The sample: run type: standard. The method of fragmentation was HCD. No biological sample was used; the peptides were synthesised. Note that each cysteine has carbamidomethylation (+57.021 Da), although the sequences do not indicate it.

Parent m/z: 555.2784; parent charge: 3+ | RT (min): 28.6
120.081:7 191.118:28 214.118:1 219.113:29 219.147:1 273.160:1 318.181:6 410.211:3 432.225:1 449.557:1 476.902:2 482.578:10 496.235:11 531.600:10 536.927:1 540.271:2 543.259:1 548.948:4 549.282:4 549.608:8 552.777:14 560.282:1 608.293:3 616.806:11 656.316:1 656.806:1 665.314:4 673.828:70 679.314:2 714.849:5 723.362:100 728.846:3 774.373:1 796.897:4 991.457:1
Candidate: AFVNQLGDVQERCK 0.99
PTMs: only the fixed ones
Formula: C70H114N22O23S
Precursor mass error: -0.9 ppm
Observed mass: 1662.813 Da
Annotation: 723.362 y12^2 | 673.828 y11^2 | 219.113 b2 | 191.118 a2 | 552.777 y9^2 | 496.235 y8^2 | 616.806 y10^2 | 482.578 y12^3 | 531.600 y13^3 | 549.608 parent-NH3^3 | 120.081 Imm-F | 318.181 b3 | 714.849 y12-NH3^2 | 665.314 y11-NH3^2 | 796.897 y13^2 | 608.293 y10-NH3^2 | 410.211 y6^2 | 560.282 b5 | 543.259 b5-NH3 | 214.118 internal-VN | 991.457 y8 | 432.225 b4 | 449.557 y11^3